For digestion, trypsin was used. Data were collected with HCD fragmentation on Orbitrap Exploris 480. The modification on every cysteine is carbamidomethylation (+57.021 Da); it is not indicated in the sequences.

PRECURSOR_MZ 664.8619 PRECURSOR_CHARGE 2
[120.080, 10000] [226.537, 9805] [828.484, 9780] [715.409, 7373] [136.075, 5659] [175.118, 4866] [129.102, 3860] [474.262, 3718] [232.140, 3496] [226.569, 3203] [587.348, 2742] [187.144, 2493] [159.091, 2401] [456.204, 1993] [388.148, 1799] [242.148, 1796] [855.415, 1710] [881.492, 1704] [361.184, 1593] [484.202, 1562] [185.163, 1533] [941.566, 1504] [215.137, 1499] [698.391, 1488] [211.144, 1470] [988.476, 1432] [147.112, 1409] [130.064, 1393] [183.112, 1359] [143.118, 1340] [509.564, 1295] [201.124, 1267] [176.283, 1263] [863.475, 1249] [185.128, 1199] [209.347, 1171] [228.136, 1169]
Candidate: TGDNLLQLLEGR, 0.99
Elemental formula: C56H97N17O20
Share of listed intensity explained: 38%
Bonds covered: 8 of 11
Measured neutral mass: 1327.709 Da
Order taken from the database: T1-N4
Peak annotations: 828.484 y7; 715.409 y6; 175.118 y1; 474.262 y4; 232.140 y2; 587.348 y5; 388.148 b4; 361.184 y3; 484.202 b5-NH3; 941.566 y8; 698.391 y6-NH3